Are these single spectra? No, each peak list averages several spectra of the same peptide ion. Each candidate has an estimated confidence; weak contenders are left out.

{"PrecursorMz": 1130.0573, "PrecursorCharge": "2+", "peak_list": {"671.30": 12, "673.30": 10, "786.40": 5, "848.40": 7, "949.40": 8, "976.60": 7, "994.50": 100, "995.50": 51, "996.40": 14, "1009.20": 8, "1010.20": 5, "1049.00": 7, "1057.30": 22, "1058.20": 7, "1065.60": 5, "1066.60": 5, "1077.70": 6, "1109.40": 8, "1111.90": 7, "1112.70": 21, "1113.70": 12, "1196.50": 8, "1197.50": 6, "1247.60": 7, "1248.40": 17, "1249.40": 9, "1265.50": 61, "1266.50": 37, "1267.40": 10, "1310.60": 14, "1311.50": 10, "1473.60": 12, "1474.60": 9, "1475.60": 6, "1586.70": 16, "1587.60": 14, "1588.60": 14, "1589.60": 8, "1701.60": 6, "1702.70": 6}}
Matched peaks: y6 = 671.30, y9 +PLI = 994.50, y10 +D = 1109.40, y11 +S = 1196.50, y12 +N = 1310.60, y13 +Y = 1473.60, y14 +L = 1586.70, y18++ = 1009.20, b6 = 673.30, b7 +L = 786.40, b8 +Y = 949.40, b11 +NSD = 1265.50, b13 +PL = 1475.60, y9-H2O = 976.60, b11-H2O = 1247.60, b11-NH3 = 1248.40, y9 M+1 = 995.50, y11 M+1 = 1197.50, b11-NH3 M+1 = 1249.40, b11 M+1 = 1266.50, y12 M+1 = 1311.50, y13 M+1 = 1474.60, y14 M+1 = 1587.60
Top hit: NKSEVDLYNSDPLIC(+57.02)HAGVK (very strong)
Monoisotopic mass: 2258.1001 Da
Matched intensity: 73%
Protein's organism: Rattus norvegicus
Order not fixed by the main ion series: N1-K2, S3-D6, P12-L13, C15-K20

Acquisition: Sample source (organism): Rattus norvegicus. Fragment ions were generated by CID. The fragment scans are low resolution (about ±0.5 m/z).